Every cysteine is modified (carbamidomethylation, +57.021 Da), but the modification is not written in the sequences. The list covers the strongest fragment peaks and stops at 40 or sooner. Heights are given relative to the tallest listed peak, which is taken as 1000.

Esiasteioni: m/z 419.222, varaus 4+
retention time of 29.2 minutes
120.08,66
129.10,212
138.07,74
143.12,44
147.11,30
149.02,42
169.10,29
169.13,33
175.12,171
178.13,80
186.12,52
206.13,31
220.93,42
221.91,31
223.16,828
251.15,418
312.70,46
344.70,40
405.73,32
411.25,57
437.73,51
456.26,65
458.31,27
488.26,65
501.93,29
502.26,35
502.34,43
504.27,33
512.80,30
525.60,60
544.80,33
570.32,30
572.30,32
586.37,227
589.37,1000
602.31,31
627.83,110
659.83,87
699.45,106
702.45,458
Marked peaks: a2 at 143.12, y1 at 175.12, y5-CH4SO++ at 312.70, y5++ at 344.70, y7-CH4SO++ at 405.73, y7++ at 437.73, y8-CH4SO++ at 456.26, y8++ at 488.26, y13+++ at 501.93, y13+++ M+1 at 502.26, y9-CH4SO++ at 512.80, y14+++ at 525.60, y9++ at 544.80, y10-CH4SO++ at 570.32, y10++ at 602.31, y11-CH4SO++ at 627.83, y11++ at 659.83
Peptide: VAGKDDITGEPLM(ox)RR
How sure: 90%
Modified residues: oxidation on M13; Elemental formula: C69H120N22O24S; Calculated monoisotopic mass: 1672.8567 Da; Matched intensity: 20%; Bond coverage: 9 of 14; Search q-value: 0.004; Protein match: Adenylate kinase (adenylate, D7FV44); Location: 168-182; Species: Ectocarpus siliculosus; Order taken from the database: G3-K4, G9-E10, P11-R14

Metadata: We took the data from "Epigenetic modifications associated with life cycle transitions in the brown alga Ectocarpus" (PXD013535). Sample organism: Ectocarpus siliculosus. Sample details: strain: Ec32; material: histones from isolated nuclei; extract: acid-extracted histones, SDS-PAGE gel band, protease digest. Protein digestion was performed with trypsin. Acquisition details: instrument Q Exactive HF-X, fragmentation HCD.